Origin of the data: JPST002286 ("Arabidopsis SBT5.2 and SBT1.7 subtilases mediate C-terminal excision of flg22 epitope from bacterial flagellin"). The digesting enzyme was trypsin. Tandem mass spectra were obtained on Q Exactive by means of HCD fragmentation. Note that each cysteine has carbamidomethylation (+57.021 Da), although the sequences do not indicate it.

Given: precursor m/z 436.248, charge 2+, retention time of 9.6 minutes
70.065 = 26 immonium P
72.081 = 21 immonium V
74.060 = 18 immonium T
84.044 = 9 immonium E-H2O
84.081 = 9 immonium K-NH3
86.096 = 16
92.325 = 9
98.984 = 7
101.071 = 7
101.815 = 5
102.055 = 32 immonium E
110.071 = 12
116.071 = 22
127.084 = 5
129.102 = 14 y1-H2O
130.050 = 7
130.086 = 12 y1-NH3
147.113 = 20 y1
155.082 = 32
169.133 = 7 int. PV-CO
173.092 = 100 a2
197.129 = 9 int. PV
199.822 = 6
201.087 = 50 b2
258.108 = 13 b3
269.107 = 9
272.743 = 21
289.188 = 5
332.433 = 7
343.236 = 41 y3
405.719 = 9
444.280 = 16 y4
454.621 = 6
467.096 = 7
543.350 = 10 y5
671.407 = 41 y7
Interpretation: AEGAVTPVK
Chance of being right: 0.99
Chemical formula: C38H66N10O13
Explained intensity: 70%
Bonds covered: 6 of 8
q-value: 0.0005
Precursor neutral mass: 870.481 Da
Stretches of unproven order: A1-E2, P7-V8